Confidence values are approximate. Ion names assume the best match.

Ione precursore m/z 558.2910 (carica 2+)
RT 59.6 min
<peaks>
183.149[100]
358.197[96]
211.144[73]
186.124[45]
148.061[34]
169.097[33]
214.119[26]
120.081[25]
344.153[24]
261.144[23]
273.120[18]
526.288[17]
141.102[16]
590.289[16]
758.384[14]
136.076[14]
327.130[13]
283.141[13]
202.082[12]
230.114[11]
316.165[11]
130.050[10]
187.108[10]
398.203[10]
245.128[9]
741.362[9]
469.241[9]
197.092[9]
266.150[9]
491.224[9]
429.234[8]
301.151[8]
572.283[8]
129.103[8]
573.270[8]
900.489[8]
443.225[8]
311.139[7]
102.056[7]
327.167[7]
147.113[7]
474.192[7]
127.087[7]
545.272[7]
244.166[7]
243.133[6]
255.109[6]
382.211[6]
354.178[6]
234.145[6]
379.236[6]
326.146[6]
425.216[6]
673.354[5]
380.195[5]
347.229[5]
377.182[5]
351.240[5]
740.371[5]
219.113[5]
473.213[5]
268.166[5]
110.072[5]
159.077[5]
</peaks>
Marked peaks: int(PI-CO) (183.149), y3 (358.197), int(PI) (211.144), a2 (186.124), y1 (148.061), int(PA) (169.097), b2 (214.119), imm F (120.081), y2 (261.144), int(NSA) (273.120), y5 (526.288), int(PA-CO) (141.102), b6 (590.289), b8 (758.384), b3-H2O (283.141), int(NS) (202.082), int(SAA) (230.114), int(AFP) (316.165), y1-H2O (130.050), int(FP) (245.128), b8-NH3 (741.362), b2-NH3 (197.092), int(PAP) (266.150), y4 (429.234), b3 (301.151), b6-H2O (572.283), b6-NH3 (573.270), b5 (443.225), imm E (102.056), y2-H2O (243.133), int(NSA-H2O) (255.109), b4-H2O (354.178), int(PAPI) (379.236), b5-H2O (425.216), y6 (673.354), int(SAAF) (377.182), b8-H2O (740.371), int(AF) (219.113), int(SA) (159.077)
Putative peptide: VNSAAFPAPIE
Probability: 0.99
Lower-ranked matches: none
Chemical formula: C51H78N12O16
Theoretical neutral mass: 1114.5659 Da
Mass error: +1.4 ppm
Explained intensity: 78%
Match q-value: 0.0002
Observed mass: 1114.567 Da

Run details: The origin of the sample is Drosophila melanogaster. The proteins underwent trypsin digestion. Spectra were acquired by HCD fragmentation; the instrument was Q Exactive.